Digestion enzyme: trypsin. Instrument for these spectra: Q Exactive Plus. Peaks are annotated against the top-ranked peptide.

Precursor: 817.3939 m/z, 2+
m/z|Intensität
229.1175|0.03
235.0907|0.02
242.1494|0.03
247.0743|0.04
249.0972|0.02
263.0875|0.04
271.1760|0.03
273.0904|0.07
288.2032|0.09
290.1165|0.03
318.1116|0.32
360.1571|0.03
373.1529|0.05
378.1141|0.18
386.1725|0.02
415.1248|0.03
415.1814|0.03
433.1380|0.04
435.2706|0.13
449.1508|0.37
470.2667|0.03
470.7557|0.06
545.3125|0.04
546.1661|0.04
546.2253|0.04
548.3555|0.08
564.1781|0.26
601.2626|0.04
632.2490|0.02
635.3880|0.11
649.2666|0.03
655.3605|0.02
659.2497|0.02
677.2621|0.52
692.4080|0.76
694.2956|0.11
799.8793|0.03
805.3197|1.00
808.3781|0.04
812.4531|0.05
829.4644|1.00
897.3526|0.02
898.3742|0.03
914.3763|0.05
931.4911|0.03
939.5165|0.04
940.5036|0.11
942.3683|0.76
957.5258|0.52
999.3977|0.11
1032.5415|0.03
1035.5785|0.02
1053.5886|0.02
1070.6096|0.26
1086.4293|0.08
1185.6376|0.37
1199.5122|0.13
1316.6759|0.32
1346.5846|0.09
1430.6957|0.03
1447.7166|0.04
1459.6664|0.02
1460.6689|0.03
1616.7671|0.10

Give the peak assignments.
b7 (805.3197); y7 (829.4644); y6 (692.4080); b6 (677.2621); y8 (957.5258); b4 (449.1508); y10 (1185.6376); b3 (318.1116); y11 (1316.6759); b5 (564.1781); y9 (1070.6096); int MMD (378.1141); y3 (435.2706); b11 (1199.5122); y8-NH3 (940.5036); y5 (635.3880); b9 (999.3977); y2 (288.2032); b12 (1346.5846); y4 (548.3555); b10 (1086.4293); y8-NH3(2+) (470.7557); y8-H2O (939.5165); y12 (1447.7166); int MD (247.0743); b5-H2O (546.1661); int MM (263.0875); a3 (290.1165); int MDL (360.1571); int LQ (242.1494); y2-NH3 (271.1760); a6 (649.2666); int DL (229.1175); y12-NH3 (1430.6957); b13+i (1460.6689); y9-NH3 (1053.5886); b13 (1459.6664); int MM-CO (235.0907); b6-H2O (659.2497)

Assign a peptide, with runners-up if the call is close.
GEMMDLQHGSLFLR [high]

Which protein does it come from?
L-lactate dehydrogenase A chain (LDHA, P00338), residues 60 to 73.

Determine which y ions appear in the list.
y2, y3, y4, y5, y6, y7, y8, y9, y10, y11 and y12.